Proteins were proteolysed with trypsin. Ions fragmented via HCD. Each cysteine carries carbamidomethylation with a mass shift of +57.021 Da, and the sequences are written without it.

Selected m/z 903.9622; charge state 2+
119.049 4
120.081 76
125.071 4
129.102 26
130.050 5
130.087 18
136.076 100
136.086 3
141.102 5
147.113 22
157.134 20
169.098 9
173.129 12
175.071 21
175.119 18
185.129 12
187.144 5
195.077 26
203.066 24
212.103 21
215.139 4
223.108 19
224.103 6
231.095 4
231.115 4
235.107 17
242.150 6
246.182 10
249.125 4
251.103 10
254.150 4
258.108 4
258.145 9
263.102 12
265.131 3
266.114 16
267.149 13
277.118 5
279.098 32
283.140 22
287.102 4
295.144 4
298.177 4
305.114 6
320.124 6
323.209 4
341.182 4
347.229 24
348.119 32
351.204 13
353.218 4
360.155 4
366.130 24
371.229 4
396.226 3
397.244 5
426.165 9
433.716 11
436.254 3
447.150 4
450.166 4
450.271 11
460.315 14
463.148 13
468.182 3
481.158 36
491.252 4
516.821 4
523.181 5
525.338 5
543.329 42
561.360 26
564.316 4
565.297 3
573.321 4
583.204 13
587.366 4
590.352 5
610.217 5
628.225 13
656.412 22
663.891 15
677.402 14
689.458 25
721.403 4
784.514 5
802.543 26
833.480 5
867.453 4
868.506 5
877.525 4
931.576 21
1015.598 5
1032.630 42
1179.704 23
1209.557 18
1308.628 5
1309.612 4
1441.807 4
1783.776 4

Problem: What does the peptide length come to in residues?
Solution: Residues: 15.

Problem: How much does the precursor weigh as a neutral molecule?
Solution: In daltons, 1805.910, from (m/z − 1.00728) × 2.

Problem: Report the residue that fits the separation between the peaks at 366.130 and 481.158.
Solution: The peaks are 115.028 apart, matching aspartate (D) with residue mass 115.027.

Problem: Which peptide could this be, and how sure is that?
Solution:
  DSYDFFTEIKTITVK (very strong)

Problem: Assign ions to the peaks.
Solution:
  120.08 imm. F
  129.10 y(1)-H2O
  130.09 y(1)-NH3
  136.08 imm. Y
  147.11 y(1)
  175.07 a(2)
  187.14 internal-TI-CO
  203.07 b(2)
  215.14 internal-TI
  223.11 internal-SY-CO
  231.12 internal-FT-H2O
  235.11 internal-DF-CO
  246.18 y(2)
  249.13 internal-FT
  251.10 internal-SY
  263.10 internal-DF
  267.15 internal-FF-CO
  279.10 internal-YD
  295.14 internal-FF
  347.23 y(3)
  348.12 b(3)-H2O
  353.22 internal-EIK-H2O
  366.13 b(3)
  371.23 internal-EIK
  426.17 internal-YDF
  460.32 y(4)
  463.15 b(4)-H2O
  481.16 b(4)
  491.25 internal-FTEI
  516.82 y(9) 2+
  561.36 y(5)
  590.35 y(10) 2+
  610.22 b(5)-H2O
  628.23 b(5)
  663.89 y(11) 2+
  689.46 y(6)
  721.40 y(12) 2+
  802.54 y(7)
  931.58 y(8)
  1015.60 y(9)-NH3
  1032.63 y(9)
  1179.70 y(10)
  1441.81 y(12)

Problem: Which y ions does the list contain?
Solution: y1, y2, y3, y4, y5, y6, y7, y8, y9, y10, y11 and y12.

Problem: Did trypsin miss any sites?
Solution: Yes, 1; the enzyme did not cut after K10.